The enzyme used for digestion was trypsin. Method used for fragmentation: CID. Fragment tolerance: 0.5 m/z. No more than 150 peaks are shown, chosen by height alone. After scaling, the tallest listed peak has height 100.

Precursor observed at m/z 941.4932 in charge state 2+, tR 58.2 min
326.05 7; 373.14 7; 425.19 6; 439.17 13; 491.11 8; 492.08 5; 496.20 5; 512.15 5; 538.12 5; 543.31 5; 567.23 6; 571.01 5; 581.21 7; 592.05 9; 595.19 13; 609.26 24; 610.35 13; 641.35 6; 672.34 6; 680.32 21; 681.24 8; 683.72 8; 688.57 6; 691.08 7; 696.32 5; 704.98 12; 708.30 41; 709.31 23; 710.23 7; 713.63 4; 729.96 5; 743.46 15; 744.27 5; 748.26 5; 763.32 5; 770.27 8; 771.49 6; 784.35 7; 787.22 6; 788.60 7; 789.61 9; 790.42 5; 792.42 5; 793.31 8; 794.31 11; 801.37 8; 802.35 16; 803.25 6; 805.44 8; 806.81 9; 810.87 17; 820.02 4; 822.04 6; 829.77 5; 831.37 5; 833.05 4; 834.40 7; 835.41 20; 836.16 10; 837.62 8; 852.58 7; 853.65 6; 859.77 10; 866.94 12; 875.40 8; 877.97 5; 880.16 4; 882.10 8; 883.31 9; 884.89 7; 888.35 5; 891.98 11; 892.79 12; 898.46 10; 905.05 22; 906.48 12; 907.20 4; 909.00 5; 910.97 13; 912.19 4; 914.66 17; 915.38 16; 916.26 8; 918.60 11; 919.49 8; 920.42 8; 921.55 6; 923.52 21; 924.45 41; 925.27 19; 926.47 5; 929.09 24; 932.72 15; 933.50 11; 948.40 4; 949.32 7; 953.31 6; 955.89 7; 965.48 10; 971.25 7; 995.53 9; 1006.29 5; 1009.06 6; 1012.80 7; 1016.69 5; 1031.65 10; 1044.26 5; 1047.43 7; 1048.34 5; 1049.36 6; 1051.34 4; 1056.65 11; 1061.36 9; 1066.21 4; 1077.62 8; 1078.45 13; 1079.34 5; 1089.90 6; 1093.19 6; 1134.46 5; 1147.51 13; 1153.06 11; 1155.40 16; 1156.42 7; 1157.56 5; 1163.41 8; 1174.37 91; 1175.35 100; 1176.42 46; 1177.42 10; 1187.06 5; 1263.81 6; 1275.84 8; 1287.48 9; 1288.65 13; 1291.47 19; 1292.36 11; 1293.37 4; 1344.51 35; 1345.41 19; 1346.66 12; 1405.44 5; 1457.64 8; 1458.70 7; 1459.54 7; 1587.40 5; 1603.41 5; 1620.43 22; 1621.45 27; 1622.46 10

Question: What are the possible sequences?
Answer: VPVELGLPLESEQSQEK
Conf.: very strong, 99%

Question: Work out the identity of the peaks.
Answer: b4 at 425.19, y4 at 491.11, b5 at 538.12, a6 at 567.23, b6 at 595.19, a7 at 680.32, b7 at 708.30, b7 M+1 at 709.31, y6 at 748.26, b8 at 805.44, y7 at 835.41, y16++ at 891.98, b9 at 918.60, b10 at 1047.43, b10 M+1 at 1048.34, y9 at 1077.62, b11 at 1134.46, y10 at 1174.37, y11 at 1287.48, y12 at 1344.51, y12 M+1 at 1345.41, y13 at 1457.64, y13 M+1 at 1458.70

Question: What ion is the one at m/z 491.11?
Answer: m/z 491.11 is identified as y4, representing the last 4 residues (SQEK), charge 1+.

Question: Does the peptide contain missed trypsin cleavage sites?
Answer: Count: 0.

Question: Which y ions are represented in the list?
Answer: y4, y6, y7, y9, y10, y11, y12, y13 and y16.

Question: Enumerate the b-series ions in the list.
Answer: b4, b5, b6, b7, b8, b9, b10 and b11.